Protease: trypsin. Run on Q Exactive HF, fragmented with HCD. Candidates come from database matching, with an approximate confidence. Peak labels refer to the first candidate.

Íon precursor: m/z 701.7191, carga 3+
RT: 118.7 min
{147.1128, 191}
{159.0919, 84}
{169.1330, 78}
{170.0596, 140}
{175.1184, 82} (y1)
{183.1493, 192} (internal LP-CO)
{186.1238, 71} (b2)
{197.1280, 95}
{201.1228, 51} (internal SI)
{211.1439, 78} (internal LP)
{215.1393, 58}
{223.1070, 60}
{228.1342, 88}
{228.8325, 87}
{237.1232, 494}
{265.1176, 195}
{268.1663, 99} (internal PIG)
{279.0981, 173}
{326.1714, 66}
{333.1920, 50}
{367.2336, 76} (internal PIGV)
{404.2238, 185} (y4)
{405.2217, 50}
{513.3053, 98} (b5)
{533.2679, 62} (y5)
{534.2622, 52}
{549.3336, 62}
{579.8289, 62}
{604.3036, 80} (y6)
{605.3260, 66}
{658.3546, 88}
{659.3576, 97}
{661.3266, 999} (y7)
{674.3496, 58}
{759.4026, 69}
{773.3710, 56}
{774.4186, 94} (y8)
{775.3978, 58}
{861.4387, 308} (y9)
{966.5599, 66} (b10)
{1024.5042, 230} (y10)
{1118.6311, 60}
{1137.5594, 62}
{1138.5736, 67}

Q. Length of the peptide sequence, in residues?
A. Residues: 21.

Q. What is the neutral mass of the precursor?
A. 2102.135 Da, found by subtracting 1.00728 from the m/z and multiplying the difference by 3.

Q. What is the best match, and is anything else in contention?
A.
1) GKDVLPIGVSIYSLGAEGTAR: 0.99

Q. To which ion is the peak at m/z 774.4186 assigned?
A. m/z 774.4186 is labelled y8, which refers to the last 8 residues (LGAEGTAR), charge 1+.

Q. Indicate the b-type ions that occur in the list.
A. b2, b5 and b10.

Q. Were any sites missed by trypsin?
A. Cleavage did not occur after K2; the total is 1.

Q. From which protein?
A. Calpain clp-4 (clp-4, Q8IAA9), residues 629 to 649.